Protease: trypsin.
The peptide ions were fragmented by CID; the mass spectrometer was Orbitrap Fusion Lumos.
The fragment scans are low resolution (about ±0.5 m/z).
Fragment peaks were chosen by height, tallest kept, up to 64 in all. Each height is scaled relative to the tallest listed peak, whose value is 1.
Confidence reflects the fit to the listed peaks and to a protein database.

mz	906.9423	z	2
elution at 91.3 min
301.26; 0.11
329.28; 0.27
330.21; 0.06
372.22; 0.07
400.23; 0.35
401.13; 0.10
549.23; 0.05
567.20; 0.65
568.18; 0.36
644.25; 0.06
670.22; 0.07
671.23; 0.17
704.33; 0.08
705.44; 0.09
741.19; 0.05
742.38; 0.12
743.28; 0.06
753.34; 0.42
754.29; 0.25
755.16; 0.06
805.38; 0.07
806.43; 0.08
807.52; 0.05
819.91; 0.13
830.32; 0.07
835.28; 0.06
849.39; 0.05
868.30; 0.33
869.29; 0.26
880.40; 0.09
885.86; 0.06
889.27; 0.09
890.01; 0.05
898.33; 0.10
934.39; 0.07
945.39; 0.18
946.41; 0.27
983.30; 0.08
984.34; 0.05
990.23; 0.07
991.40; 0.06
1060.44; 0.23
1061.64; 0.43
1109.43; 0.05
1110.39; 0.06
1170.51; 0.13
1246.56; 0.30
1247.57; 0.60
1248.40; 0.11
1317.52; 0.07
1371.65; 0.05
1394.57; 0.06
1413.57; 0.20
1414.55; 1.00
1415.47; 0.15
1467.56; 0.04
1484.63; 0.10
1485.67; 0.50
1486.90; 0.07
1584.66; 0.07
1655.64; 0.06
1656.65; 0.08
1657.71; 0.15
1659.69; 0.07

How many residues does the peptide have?
14 residues in total.

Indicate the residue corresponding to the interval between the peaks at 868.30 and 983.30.
Here the gap is 115.00, a match for aspartate (D) with its residue mass of 115.03.

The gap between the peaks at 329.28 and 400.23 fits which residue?
A gap of 70.95 fits alanine (A), residue mass 71.04.

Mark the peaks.
301.26 [a1]; 329.28 [b1]; 372.22 [a2]; 400.23 [b2]; 401.13 [b2 13C]; 549.23 [y5-H2O]; 567.20 [y5]; 644.25 [b4]; 753.34 [y7]; 754.29 [y7 13C]; 830.32 [b5]; 868.30 [y8]; 945.39 [b6]; 983.30 [y9]; 984.34 [y9 13C]; 1060.44 [b7]; 1246.56 [b9]; 1413.57 [y12]; 1467.56 [y13-NH3]; 1484.63 [y13]

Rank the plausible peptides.
(+229.16)-VAPFWDDADFSTGR [very strong]

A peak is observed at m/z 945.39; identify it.
The peak at m/z 945.39 belongs to b6, i.e. the first 6 residues (VAPFWD), charge 1+.